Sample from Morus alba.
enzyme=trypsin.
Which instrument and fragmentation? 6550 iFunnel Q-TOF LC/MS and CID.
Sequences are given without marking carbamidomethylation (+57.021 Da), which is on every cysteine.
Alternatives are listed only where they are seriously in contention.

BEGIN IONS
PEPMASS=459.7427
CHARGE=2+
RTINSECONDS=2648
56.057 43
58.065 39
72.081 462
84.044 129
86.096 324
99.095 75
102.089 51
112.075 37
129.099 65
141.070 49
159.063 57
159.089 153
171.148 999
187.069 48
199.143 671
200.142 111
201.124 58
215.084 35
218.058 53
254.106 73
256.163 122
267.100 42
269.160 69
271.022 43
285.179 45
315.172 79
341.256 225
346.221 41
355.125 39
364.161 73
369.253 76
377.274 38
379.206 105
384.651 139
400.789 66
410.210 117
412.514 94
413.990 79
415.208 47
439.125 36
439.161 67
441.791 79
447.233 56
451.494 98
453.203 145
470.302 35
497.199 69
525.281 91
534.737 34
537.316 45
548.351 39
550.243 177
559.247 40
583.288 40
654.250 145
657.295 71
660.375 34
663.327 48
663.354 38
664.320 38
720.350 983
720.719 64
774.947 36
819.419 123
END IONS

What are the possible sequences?
1. VVGIWGCK - probable

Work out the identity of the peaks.
364.161 -> y3; 550.243 -> y4; 663.327 -> y5; 720.350 -> y6; 819.419 -> y7; 410.210 -> y7 2+; 199.143 -> b2; 256.163 -> b3; 369.253 -> b4; 537.316 -> b5-H2O; 171.148 -> a2; 341.256 -> a4; 218.058 -> int. GC; 72.081 -> immonium V; 86.096 -> immonium L/I; 159.089 -> immonium W

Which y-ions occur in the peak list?
y3, y4, y5, y6 and y7.

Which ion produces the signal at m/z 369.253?
m/z 369.253 corresponds to b4, i.e. the first 4 residues (VVGI), charge 1+.

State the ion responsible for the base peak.
At m/z 171.148: a2, corresponding to the first 2 residues (VV), charge 1+, minus CO.